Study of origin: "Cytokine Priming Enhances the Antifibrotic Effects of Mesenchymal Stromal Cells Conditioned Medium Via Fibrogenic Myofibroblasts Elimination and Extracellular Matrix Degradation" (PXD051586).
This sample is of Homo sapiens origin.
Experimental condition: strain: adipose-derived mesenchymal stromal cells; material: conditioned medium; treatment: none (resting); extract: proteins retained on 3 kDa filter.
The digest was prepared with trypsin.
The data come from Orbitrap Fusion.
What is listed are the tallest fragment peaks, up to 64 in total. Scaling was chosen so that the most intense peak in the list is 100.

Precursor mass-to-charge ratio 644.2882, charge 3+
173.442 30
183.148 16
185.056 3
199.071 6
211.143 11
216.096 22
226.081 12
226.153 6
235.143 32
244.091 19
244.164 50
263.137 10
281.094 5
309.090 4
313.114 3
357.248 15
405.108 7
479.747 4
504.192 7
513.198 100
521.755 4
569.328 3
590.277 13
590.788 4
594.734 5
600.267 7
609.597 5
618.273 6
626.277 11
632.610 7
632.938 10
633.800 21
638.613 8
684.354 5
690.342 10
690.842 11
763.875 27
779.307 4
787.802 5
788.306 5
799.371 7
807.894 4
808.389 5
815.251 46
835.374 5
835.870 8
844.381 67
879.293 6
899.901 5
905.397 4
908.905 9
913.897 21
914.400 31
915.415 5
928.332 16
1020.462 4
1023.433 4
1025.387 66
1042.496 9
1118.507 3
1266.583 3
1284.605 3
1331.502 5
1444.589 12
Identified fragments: 183.148 (int(LP-CO)), 211.143 (int(LP)), 216.096 (a2), 226.081 (b2-H2O), 226.153 (y2-H2O), 244.091 (b2), 244.164 (y2), 281.094 (int(C[Carboxymethyl]F-CO)), 309.090 (int(C[Carboxymethyl]F)), 357.248 (y3), 405.108 (b3), 521.755 (y9(2+)), 569.328 (y5), 590.277 (y10(2+)), 633.800 (y11(2+)), 638.613 (parent-NH3(3+)), 684.354 (y6), 690.342 (y12(2+)), 690.842 (y12(2+) isotope), 763.875 (y13(2+)), 787.802 (b13(2+)), 788.306 (b13(2+) isotope), 799.371 (y7), 835.374 (y14-H2O(2+)), 835.870 (y14-NH3(2+)), 844.381 (y14(2+)), 899.901 (y15-H2O(2+)), 908.905 (y15(2+)), 914.400 (y8), 1042.496 (y9), 1266.583 (y11)
Candidate: NEC[Carboxymethyl]FLSHKDDS[Formyl]PDLPK
Posterior probability: 90%
Also possible: n/a
Mods: carboxymethylation on C3 and formylation on S11
Theoretical neutral mass: 1929.8415 Da
Mass error: +0.7 ppm
Share of listed intensity explained: 48%
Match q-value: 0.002
Protein match: Albumin (ALB, P02769)
Species: Bos taurus